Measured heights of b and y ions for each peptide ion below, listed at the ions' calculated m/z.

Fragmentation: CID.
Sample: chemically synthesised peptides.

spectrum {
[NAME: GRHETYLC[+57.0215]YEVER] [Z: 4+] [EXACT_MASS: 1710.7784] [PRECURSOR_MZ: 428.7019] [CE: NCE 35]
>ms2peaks
160.75 1 (b(4)^3)
175.12 4 (y(1))
176.10 1 (b(3)^2)
194.43 1 (b(5)^3)
202.12 4 (y(3)^2)
214.13 1 (b(2))
248.79 1 (b(6)^3)
266.64 2 (y(4)^2)
304.16 16 (y(2))
339.82 14 (b(8)^3)
348.17 9 (y(5)^2)
351.19 7 (b(3))
372.67 5 (b(6)^2)
394.18 6 (b(9)^3)
403.23 53 (y(3))
429.22 1 (b(7)^2)
470.22 11 (b(11)^3)
480.23 2 (b(4))
500.23 2 (y(11)^3)
509.23 100 (b(8)^2)
513.23 3 (b(12)^3)
532.27 18 (y(4))
566.26 1 (y(8)^2)
581.28 1 (b(5))
590.76 26 (b(9)^2)
655.29 26 (b(10)^2)
681.31 1 (y(10)^2)
695.34 5 (y(5))
744.34 2 (b(6))
749.84 1 (y(11)^2)
769.34 1 (b(12)^2)
855.37 1 (y(6))
857.43 1 (b(7))
}

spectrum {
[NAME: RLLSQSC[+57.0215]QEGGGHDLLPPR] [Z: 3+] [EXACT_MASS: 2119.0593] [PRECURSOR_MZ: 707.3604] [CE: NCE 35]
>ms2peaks
270.19 1 (b(2))
272.17 6 (y(2))
298.20 1 (y(5)^2)
343.20 2 (b(6)^2)
369.22 66 (y(3))
383.28 9 (b(3))
423.22 3 (b(7)^2)
424.24 10 (y(7)^2)
470.31 5 (b(4))
481.26 5 (y(9)^2)
482.31 20 (y(4))
487.25 3 (b(8)^2)
509.78 14 (y(10)^2)
574.30 4 (y(11)^2)
580.28 5 (b(10)^2)
595.39 27 (y(5))
598.37 16 (b(5))
608.79 4 (b(11)^2)
638.33 2 (y(12)^2)
685.40 13 (b(6))
710.42 2 (y(6))
718.34 1 (y(13)^2)
763.34 56 (b(14)^2)
819.89 62 (b(15)^2)
845.43 8 (b(7))
847.48 6 (y(7))
869.40 6 (y(16)^2)
876.43 100 (b(16)^2)
904.50 5 (y(8))
924.95 2 (b(17)^2)
925.94 5 (y(17)^2)
961.52 5 (y(9))
973.48 15 (b(18)^2)
973.49 15 (b(8))
982.49 5 (y(18)^2)
1018.54 19 (y(10))
1102.53 14 (b(9))
1147.59 5 (y(11))
1159.55 4 (b(10))
1216.57 2 (b(11))
1273.60 8 (b(12))
1275.64 4 (y(12))
1410.65 1 (b(13))
1435.67 1 (y(13))
1522.71 1 (y(14))
}

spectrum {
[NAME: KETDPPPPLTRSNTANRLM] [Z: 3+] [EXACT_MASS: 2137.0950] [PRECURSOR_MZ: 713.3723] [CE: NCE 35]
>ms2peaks
258.14 1 (b(2))
263.14 1 (y(2))
267.15 1 (y(4)^2)
286.14 1 (b(5)^2)
334.67 1 (b(6)^2)
353.19 1 (y(6)^2)
359.19 1 (b(3))
383.19 1 (b(7)^2)
410.21 1 (y(7)^2)
419.24 1 (y(3))
474.22 17 (b(4))
488.26 1 (b(9)^2)
531.78 1 (y(9)^2)
533.29 1 (y(4))
538.78 1 (b(10)^2)
571.27 1 (b(5))
582.30 1 (y(10)^2)
604.32 1 (y(5))
616.84 1 (b(11)^2)
638.84 4 (y(11)^2)
660.35 1 (b(12)^2)
668.33 1 (b(6))
687.37 1 (y(12)^2)
705.37 6 (y(6))
717.37 1 (b(13)^2)
735.90 2 (y(13)^2)
765.38 1 (b(7))
784.42 4 (y(14)^2)
803.42 1 (b(15)^2)
819.41 1 (y(7))
832.95 100 (y(15)^2)
860.44 1 (b(16)^2)
862.43 1 (b(8))
890.46 1 (y(16)^2)
906.45 1 (y(8))
938.49 1 (b(17)^2)
940.99 1 (y(17)^2)
975.51 1 (b(9))
995.03 1 (b(18)^2)
1005.51 5 (y(18)^2)
1076.56 1 (b(10))
1163.59 1 (y(10))
1276.68 1 (y(11))
1567.84 1 (y(14))
}

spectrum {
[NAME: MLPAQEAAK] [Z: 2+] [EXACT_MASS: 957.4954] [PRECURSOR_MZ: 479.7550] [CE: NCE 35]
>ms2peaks
147.11 1 (y(1))
218.15 2 (y(2))
245.13 21 (b(2))
273.65 1 (y(5)^2)
289.19 1 (y(3))
342.18 1 (b(3))
357.69 100 (y(7)^2)
413.22 1 (b(4))
414.23 1 (y(8)^2)
418.23 1 (y(4))
541.28 1 (b(5))
546.29 1 (y(5))
617.33 1 (y(6))
670.32 1 (b(6))
714.38 71 (y(7))
741.36 1 (b(7))
812.40 1 (b(8))
827.46 1 (y(8))
}

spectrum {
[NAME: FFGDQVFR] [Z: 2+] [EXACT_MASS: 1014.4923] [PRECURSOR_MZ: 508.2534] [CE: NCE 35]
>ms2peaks
175.12 2 (y(1))
275.16 1 (y(4)^2)
295.14 20 (b(2))
322.19 7 (y(2))
352.17 2 (b(3))
361.19 1 (y(6)^2)
421.26 4 (y(3))
434.72 6 (y(7)^2)
467.19 4 (b(4))
549.31 7 (y(4))
595.25 1 (b(5))
664.34 4 (y(5))
694.32 3 (b(6))
721.36 100 (y(6))
841.39 3 (b(7))
868.43 5 (y(7))
}

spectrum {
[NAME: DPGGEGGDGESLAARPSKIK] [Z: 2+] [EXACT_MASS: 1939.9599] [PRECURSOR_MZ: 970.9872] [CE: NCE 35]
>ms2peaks
327.13 1 (b(4))
388.29 1 (y(3))
456.17 1 (b(5))
513.19 1 (b(6))
535.84 1 (y(10)^2)
570.22 2 (b(7))
572.38 1 (y(5))
600.36 1 (y(11)^2)
628.87 1 (y(12)^2)
685.24 3 (b(8))
685.30 3 (b(15)^2)
686.38 1 (y(13)^2)
714.89 1 (y(14)^2)
728.48 1 (y(6))
742.26 1 (b(9))
743.40 2 (y(15)^2)
777.34 1 (b(17)^2)
799.51 1 (y(7))
807.93 1 (y(16)^2)
836.44 1 (y(17)^2)
841.39 1 (b(18)^2)
864.95 8 (y(18)^2)
870.55 1 (y(8))
871.31 1 (b(10))
897.93 2 (b(19)^2)
913.47 100 (y(19)^2)
958.34 1 (b(11))
983.64 1 (y(9))
1070.67 2 (y(10))
1071.42 1 (b(12))
1142.46 1 (b(13))
1213.50 1 (b(14))
1256.73 5 (y(12))
1369.60 1 (b(15))
1371.76 1 (y(13))
1428.78 1 (y(14))
1485.80 1 (y(15))
1614.84 1 (y(16))
1681.78 1 (b(18))
1728.89 1 (y(18))
}